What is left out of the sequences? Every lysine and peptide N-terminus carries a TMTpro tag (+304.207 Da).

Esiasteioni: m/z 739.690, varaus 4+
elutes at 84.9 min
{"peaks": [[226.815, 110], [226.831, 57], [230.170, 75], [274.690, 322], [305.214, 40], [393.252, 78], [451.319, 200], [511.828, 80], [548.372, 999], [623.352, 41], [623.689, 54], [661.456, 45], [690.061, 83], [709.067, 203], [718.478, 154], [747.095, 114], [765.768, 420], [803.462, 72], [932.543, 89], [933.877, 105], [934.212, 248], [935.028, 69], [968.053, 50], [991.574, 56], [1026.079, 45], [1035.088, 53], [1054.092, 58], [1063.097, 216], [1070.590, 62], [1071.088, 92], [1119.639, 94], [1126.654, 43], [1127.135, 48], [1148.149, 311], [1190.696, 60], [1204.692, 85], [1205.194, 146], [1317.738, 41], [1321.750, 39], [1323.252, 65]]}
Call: KAVDNALRDFELSGIGLPK [probable, 90%]
Explained intensity: 71% | Bond coverage: 8 of 18
Peak annotations:
| m/z | ion |
|---|---|
| 548.372 | y2 |
| 765.768 | b16^3 |
| 274.690 | y2^2 |
| 1148.149 | b16^2 |
| 1063.097 | b14^2 |
| 709.067 | b14^3 |
| 451.319 | y1 |
| 718.478 | y4 |
| 1205.194 | b17^2 iso1 |
| 1119.639 | b15^2 |
| 1204.692 | b17^2 |
| 690.061 | b13^3 |
| 511.828 | b4^2 |
| 803.462 | b17^3 |
| 1190.696 | b6-NH3 |
| 1054.092 | b14-H2O^2 |
| 623.689 | b11^3 iso1 |
| 661.456 | y3 |
| 1026.079 | b13-NH3^2 |
| 623.352 | b11^3 |
| 305.214 | tag ion |

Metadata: Digestion protease: trypsin. Instrument for these spectra: Orbitrap Fusion Lumos.